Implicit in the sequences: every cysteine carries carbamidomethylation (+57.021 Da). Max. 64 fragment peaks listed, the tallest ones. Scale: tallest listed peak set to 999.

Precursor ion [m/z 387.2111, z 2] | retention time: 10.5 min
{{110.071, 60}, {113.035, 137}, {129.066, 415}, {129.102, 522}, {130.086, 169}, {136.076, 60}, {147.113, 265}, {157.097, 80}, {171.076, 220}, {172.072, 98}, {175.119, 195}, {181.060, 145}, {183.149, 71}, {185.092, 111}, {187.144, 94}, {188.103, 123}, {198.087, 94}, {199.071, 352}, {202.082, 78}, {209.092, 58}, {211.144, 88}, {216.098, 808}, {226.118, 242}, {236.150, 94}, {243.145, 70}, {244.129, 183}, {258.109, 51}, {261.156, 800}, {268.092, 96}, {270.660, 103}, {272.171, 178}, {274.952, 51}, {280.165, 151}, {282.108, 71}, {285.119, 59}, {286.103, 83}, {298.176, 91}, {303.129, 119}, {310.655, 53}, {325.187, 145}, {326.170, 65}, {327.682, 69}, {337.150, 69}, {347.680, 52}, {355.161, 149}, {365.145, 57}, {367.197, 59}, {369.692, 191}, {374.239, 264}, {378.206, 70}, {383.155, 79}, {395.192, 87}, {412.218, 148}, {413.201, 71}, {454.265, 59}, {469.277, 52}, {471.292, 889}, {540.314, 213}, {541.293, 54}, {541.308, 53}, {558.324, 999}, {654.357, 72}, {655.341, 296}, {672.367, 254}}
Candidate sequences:
1. TNSPLNK: very strong, 99%
PTMs: none; Calculated monoisotopic mass: 772.4079 Da; Error: -0.3 ppm; Explained intensity: 72%; Bonds covered: 6 of 6; Source protein: Uncharacterized protein (A0A0F7SJ91); Location: 302-308
Annotated peaks:
147.113 → y1
261.156 → y2
374.239 → y3
471.292 → y4
236.150 → y4++
558.324 → y5
672.367 → y6
216.098 → b2
303.129 → b3
129.102 → y1-H2O
130.086 → y1-NH3
243.145 → y2-H2O
244.129 → y2-NH3
454.265 → y4-NH3
540.314 → y5-H2O
541.293 → y5-NH3
270.660 → y5-H2O++
654.357 → y6-H2O
655.341 → y6-NH3
327.682 → y6-H2O++
198.087 → b2-H2O
199.071 → b2-NH3
285.119 → b3-H2O
286.103 → b3-NH3
383.155 → b4-NH3
188.103 → a2
378.206 → precursor-H2O++
157.097 → SP-CO internal
183.149 → PL-CO internal
185.092 → SP internal
202.082 → NS internal
211.144 → PL internal
280.165 → SPL-H2O internal
298.176 → SPL internal
325.187 → PLN internal
412.218 → NSPL internal

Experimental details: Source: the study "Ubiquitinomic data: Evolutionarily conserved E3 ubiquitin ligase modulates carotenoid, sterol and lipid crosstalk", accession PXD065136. The biological material was derived from Phaffia rhodozyma. The study asks how the E3 ubiquitin ligase PTR1 regulates carotenoid, sterol and lipid metabolism in the astaxanthin-producing yeast Xanthophyllomyces dendrorhous. Ubiquitinated peptides from wild-type strain CBS 6938 cells were compared with those from a PTR1-disrupted mutant. The sample: strain: CBS 6938; material: cells; time: 12 h culture; extract: K-ε-GG ubiquitin remnant peptide enrichment. Protease: trypsin. These are HCD spectra acquired on Q Exactive HF-X.